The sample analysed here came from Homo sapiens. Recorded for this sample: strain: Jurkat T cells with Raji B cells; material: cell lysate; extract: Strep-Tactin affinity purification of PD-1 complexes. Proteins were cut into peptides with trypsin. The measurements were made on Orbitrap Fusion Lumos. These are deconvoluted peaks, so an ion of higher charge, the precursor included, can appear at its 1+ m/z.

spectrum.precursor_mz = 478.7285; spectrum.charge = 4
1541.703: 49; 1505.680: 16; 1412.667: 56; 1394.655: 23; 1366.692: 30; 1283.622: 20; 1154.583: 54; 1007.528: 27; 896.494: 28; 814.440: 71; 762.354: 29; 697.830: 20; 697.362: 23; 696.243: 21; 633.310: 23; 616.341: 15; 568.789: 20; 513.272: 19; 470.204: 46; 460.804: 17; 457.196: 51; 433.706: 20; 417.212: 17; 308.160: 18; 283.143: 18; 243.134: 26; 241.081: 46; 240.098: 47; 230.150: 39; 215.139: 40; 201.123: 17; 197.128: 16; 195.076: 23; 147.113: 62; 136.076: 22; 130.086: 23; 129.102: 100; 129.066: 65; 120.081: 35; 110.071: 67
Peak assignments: 147.113 is y1, 697.362 is y5, 896.494 is y7, 513.272 is y8^2, 1154.583 is y9, 1283.622 is y10, 1412.667 is y11, 1541.703 is y12, 129.102 is y1-H2O, 130.086 is y1-NH3, 1007.528 is y8-H2O, 568.789 is y9-H2O^2, 633.310 is y10-H2O^2, 1394.655 is y11-H2O, 697.830 is y11-H2O^2, 762.354 is y12-H2O^2, 240.098 is b2-H2O, 241.081 is b2-NH3, 215.139 is internal-LE-CO, 243.134 is internal-LE, 110.071 is immonium H
Candidate sequences:
  EQLEEEEEAKH[Carbamidomethyl]NLEK - weak, 60%
  EQLEEEEEAKHNLE[Carbamidomethyl]K - very weak, 15%
  other - very weak, 25%
The peaks do not settle the modification site.